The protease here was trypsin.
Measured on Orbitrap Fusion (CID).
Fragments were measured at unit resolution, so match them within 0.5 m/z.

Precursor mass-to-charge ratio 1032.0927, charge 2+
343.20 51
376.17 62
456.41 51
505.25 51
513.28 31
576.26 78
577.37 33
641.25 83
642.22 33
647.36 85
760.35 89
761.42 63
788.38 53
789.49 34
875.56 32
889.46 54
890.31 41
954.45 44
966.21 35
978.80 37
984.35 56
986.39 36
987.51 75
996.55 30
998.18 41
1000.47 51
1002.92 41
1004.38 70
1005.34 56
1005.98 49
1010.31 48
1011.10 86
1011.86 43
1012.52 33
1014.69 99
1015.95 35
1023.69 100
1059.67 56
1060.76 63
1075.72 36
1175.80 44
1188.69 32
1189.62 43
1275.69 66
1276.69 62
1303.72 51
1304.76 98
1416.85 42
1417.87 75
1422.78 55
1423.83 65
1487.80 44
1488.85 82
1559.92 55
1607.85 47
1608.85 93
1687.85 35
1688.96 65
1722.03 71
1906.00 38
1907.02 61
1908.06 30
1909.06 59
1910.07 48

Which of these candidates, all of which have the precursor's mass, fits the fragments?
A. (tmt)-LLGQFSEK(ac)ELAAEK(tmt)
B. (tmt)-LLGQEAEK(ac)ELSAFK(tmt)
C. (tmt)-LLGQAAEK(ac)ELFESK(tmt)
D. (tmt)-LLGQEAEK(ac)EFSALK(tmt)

(tmt)-LLGQFSEK(ac)ELAAEK(tmt), candidate A. b and y ions with a match: 22 for A, 9 for B, 9 for C and 11 for D.

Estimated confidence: 0.99
Identified fragments: y(5) 760.35, y(4) 647.36, b(4) 641.25, y(3) 576.26, b(7) 1004.38, y(9) 1275.69, y(1) 376.17, y(9) isotope 1276.69, y(7) 1059.67, b(7) isotope 1005.34, y(10) 1422.78, y(6) 889.46, b(5) 788.38, y(2) 505.25, b(9) 1303.72, b(2) 456.41, b(1) 343.20, y(12) 1607.85, b(11) 1487.80, b(10) 1416.85, b(13) 1687.85, b(5) isotope 789.49, b(4) isotope 642.22, y(3) isotope 577.37, y(8) 1188.69, b(6) 875.56, b(3) 513.28